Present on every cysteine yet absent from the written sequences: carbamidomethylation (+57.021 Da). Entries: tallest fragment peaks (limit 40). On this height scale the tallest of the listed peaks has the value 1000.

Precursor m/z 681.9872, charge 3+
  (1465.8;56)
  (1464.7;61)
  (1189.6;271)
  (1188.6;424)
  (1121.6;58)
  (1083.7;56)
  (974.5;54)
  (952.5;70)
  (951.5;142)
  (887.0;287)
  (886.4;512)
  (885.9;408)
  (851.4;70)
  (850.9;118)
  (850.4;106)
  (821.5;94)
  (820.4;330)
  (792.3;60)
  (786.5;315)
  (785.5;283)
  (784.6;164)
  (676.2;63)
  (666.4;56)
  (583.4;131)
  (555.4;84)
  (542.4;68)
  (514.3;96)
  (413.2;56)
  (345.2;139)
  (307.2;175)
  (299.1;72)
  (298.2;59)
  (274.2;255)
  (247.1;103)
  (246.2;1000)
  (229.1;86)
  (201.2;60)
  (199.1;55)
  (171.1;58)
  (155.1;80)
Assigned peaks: y2 = 307.2, y5 = 666.4, y7 = 820.4, y11 = 1188.6, y15^2+ = 850.4, y16^2+ = 885.9, b2 = 274.2, b3 = 345.2, b5-NH3 = 555.4, a2 = 246.2, prec-H2O^3+ = 676.2, y7 isotope = 821.5, y11 isotope = 1189.6
Best match: CIAVQFHPEAAPGPFDCK (0.90)
Molecular formula: C91H134N24O26S2
Calculated mass: 2042.9343 Da
Share of listed intensity explained: 51%
Backbone bonds with an ion: 6 of 17
Protein: Carbamoyl phosphate synthase small chain (carA, A9A4K4)

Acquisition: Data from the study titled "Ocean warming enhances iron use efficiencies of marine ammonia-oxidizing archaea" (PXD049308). The material is from Nitrosopumilus maritimus SCM1. Recorded for this sample: strain: SCM1; material: whole cells; medium: trace metal clean medium with 1 mM ammonia. Proteins were digested with trypsin. MS instrument: Orbitrap Fusion. Fragment m/z values are accurate only to about 0.5.